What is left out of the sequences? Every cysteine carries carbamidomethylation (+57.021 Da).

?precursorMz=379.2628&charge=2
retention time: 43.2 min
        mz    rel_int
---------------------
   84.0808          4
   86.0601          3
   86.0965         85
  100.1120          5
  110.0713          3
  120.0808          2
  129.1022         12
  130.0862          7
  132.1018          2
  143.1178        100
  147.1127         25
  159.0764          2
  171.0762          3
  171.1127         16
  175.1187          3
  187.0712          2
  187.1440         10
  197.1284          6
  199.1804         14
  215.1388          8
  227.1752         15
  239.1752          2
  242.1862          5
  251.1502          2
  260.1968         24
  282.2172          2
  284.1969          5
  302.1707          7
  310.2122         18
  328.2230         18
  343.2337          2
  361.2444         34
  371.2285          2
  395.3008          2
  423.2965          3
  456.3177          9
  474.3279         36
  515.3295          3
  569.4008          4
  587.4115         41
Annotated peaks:
y1 +K 147.1127
y2 +L 260.1968
y3 +T 361.2444
y4 +L 474.3279
y5 +I 587.4115
b2 +GL 171.1127
b3 +I 284.1969
y1-H2O 129.1022
y1-NH3 130.0862
y2-H2O 242.1862
y3-H2O 343.2337
y4-H2O 456.3177
y5-H2O 569.4008
a2 143.1178
LT-CO internal 187.1440
LT-H2O internal 197.1284
LI-CO internal 199.1804
LT internal 215.1388
LI internal 227.1752
ILT-H2O internal 310.2122
ILT internal 328.2230
imm(K-NH3) 84.0808
imm(L/I) 86.0965
Proposed peptides:
#1 GLILTLK (fairly confident)
Theoretical neutral mass: 756.5109 Da
Explained intensity: 92%
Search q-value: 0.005
Protein match: Phenazine biosynthesis-like domain-containing protein (PBLD, P30039)
Protein positions: 195-201
Observed mass: 756.511 Da

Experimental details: Species sampled: Homo sapiens. Protease: trypsin. How were the spectra acquired? On Orbitrap Fusion Lumos, using HCD.